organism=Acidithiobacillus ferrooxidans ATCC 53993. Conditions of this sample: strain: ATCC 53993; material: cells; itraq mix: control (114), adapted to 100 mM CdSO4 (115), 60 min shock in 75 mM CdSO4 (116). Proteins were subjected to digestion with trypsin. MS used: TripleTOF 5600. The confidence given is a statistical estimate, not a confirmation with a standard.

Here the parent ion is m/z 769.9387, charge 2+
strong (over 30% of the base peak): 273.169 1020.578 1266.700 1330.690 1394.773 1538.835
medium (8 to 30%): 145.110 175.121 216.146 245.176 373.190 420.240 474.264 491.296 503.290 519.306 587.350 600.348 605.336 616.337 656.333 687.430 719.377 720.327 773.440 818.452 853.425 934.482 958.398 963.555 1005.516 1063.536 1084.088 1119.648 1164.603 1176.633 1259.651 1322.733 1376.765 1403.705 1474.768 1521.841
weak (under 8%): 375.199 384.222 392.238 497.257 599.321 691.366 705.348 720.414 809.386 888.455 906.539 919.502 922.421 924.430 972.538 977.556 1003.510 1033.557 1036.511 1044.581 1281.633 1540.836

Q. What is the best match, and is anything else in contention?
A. {"[+144.1021]-QFVGGGYVTVLVR": "99%"}

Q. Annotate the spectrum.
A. {"whole tag": 145.110, "y1": 175.121, "a1": 245.176, "b1": 273.169, "a2": 392.238, "b2": 420.240, "b3": 519.306, "b7": 853.425, "y8": 906.539, "b8-18": 934.482, "y9": 963.555, "y10": 1020.578, "b9-17": 1036.511, "y11": 1119.648, "y12": 1266.700}